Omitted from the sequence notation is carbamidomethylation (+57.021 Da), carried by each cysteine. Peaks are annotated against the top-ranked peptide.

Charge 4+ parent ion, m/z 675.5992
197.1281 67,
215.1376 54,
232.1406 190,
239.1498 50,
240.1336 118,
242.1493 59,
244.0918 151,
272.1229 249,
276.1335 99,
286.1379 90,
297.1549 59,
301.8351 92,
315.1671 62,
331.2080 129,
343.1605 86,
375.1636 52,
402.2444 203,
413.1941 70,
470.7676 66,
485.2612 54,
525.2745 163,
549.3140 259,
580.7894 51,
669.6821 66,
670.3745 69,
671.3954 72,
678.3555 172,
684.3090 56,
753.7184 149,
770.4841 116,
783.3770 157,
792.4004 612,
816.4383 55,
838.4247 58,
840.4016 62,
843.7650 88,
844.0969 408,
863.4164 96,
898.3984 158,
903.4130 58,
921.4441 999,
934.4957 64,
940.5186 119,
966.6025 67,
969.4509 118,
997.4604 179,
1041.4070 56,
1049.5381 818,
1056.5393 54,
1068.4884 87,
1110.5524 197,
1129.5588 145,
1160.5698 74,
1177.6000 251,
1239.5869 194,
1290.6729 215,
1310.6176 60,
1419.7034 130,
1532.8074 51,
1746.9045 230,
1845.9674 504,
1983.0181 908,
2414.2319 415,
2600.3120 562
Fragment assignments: y2 (232.1406), int LQ (242.1493), int EN (244.0918), int DGV (272.1229), int FQ (276.1335), b3 (286.1379), a4 (315.1671), y3 (331.2080), b4 (343.1605), y4 (402.2444), int FQH (413.1941), y9(2+) (525.2745), y5 (549.3140), y10-NH3(2+) (580.7894), y6 (678.3555), y7 (792.4004), y14(2+) (816.4383), y22(3+) (843.7650), y8 (921.4441), y9 (1049.5381), y10-NH3 (1160.5698), y10 (1177.6000), y11 (1290.6729), y12 (1419.7034), y13 (1532.8074), y15 (1746.9045), y16 (1845.9674), y17 (1983.0181), y21 (2414.2319), y23 (2600.3120)
Proposed peptide: VADGVFQHVDVLELQKENEFAVGR [0.99]
PTMs: none; Molecular formula: C120H187N33O38; Calculated monoisotopic mass: 2698.3715 Da; Explained intensity: 70%; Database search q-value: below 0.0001; Species: Sordaria macrospora; Order taken from the database: V5-Q7, G23-R24

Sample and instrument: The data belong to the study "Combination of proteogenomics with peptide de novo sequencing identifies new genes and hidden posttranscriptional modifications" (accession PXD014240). Derived from Sordaria macrospora. Experimental condition: strain: R19027 (wild type); genotype: wild type; genome: PRJNA391581; material: mycelium; time: 7 days; medium: BMM liquid medium; method: trypsin digestion, pH 8. Enzyme: trypsin.